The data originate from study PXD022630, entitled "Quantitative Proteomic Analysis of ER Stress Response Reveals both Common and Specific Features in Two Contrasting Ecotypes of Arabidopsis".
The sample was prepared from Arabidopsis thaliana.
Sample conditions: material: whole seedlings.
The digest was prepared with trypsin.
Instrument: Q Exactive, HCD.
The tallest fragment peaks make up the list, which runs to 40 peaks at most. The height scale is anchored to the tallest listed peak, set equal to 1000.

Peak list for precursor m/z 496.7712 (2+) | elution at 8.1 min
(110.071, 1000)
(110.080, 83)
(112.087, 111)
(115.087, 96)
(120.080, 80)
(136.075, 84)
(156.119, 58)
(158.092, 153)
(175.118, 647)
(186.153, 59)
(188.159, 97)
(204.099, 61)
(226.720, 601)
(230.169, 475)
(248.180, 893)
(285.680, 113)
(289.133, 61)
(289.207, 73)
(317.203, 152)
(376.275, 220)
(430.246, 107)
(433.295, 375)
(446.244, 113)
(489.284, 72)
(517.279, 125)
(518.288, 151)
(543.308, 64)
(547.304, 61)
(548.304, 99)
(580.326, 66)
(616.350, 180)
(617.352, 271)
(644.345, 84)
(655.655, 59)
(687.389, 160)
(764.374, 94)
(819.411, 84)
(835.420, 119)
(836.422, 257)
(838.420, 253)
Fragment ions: [(175.118, "y(1) +R"), (547.304, "y(5)"), (317.203, "b(1) +(tmt)-S"), (446.244, "b(2) +E"), (517.279, "b(3) +A"), (616.350, "b(4) +V"), (687.389, "b(5) +A"), (158.092, "y(1)-17"), (289.133, "y(2)-17"), (289.207, "a(1)"), (489.284, "a(3)"), (112.087, "Imm-R-17"), (230.169, "whole tag")]
Peptide: (tmt)-SEAVAMR (near certain)
Modified residues: a TMT 6/10/11-plex tag on the N-terminus
Chemical formula: C38[13C]4H74N11[15N]O13S
Mass error: -4.5 ppm
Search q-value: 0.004
Measured neutral mass: 991.528 Da
Order not fixed by the main ion series: none